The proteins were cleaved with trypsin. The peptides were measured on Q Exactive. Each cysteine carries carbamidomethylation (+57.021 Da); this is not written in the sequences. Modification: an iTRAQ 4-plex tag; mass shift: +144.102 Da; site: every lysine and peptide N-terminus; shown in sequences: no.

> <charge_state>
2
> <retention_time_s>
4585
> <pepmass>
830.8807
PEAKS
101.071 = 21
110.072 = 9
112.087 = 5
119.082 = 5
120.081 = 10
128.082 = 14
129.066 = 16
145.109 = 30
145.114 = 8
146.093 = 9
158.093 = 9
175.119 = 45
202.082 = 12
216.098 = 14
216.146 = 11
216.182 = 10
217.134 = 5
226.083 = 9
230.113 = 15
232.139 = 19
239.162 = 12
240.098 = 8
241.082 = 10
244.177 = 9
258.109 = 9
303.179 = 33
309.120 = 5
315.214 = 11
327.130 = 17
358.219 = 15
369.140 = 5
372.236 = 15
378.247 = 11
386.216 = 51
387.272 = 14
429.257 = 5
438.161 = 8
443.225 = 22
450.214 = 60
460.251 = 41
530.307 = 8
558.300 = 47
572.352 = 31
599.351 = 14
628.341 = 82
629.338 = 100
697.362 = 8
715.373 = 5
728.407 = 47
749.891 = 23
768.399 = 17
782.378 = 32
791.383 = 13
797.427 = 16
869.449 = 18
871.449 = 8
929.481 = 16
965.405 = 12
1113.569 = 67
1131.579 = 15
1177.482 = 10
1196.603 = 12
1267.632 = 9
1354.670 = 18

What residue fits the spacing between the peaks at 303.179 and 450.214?
Peak-to-peak difference 147.035; matches methionine (M) with oxidation, residue mass 147.035.

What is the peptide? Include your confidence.
SAM[Oxidation]PFTAS[Phospho]PAPSTR
Est. probability: 0.90
Runners-up: SAM[Oxidation]PFT[Phospho]ASPAPSTR - 0.10
The peaks do not settle the modification site.

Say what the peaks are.
R-NH3 immonium	112.087
F immonium	120.081
tag ion	145.109
y_1-NH3	158.093
y_1	175.119
b_1	232.139
b_2	303.179
b_3-CH4SO	386.216
y_4-NH3	443.225
b_3	450.214
y_4	460.251
y_6	628.341
y_7-H3PO4	697.362
y_8-H3PO4	768.399
y_9-H3PO4	869.449
y_11-H3PO4	1113.569

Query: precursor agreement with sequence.
The expected m/z is 830.8798, making the error +1.1 ppm.